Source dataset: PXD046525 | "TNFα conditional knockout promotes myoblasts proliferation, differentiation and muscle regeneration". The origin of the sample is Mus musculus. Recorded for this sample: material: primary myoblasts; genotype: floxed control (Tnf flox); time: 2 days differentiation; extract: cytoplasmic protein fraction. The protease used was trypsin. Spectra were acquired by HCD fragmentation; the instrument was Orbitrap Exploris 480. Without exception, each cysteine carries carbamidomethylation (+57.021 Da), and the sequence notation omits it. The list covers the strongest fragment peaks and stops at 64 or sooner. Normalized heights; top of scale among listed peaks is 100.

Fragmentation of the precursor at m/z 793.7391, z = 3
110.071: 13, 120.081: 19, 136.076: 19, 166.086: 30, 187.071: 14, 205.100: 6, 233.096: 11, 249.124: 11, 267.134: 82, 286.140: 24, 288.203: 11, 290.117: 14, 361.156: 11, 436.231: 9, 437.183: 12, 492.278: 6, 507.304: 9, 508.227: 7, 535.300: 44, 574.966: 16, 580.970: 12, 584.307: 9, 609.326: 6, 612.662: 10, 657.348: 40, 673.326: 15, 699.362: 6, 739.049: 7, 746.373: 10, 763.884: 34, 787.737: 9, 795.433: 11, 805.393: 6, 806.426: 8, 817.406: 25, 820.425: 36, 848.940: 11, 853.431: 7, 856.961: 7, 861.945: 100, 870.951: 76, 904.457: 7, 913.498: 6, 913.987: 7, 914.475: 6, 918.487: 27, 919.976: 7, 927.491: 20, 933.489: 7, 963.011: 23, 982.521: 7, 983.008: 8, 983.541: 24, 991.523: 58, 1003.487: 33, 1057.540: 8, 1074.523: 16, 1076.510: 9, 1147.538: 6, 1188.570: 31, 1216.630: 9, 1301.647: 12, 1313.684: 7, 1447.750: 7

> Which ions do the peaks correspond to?
y1 +F at 166.086, y2 +T at 267.134, b4 at 436.231, b5 +V at 535.300, b9 at 983.541, b9^2+ at 492.278, b13^2+ at 699.362, b14^2+ +E at 763.884, b15^2+ +L at 820.425, b16^2+ +T at 870.951, b17^2+ +I at 927.491, b18^2+ +A at 963.011, b19^2+ +G at 991.523, y2-H2O at 249.124, y4-H2O at 437.183, y5-H2O at 508.227, b16-H2O^2+ at 861.945, b17-H2O^2+ at 918.487, b19-H2O^2+ at 982.521, b19-NH3^2+ at 983.008, a5 at 507.304, precursor-H2O^3+ at 787.737, int(MT-CO) at 205.100, int(MT) at 233.096, int(PTS) at 286.140, int(GMT) at 290.117, int(AGMT) at 361.156, imm. H at 110.071, imm. F at 120.081

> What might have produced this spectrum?
- LGQHVPTLHPTSEELTIAGMTF (prob. 0.99)

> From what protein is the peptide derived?
Small COPII coat GTPase SAR1A (Sar1a, P36536), residues 50 to 71; it is shared, with other genes numbering 1.

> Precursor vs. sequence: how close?
The computed m/z is 793.7386; the error is therefore +0.6 ppm.

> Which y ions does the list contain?
y1 and y2.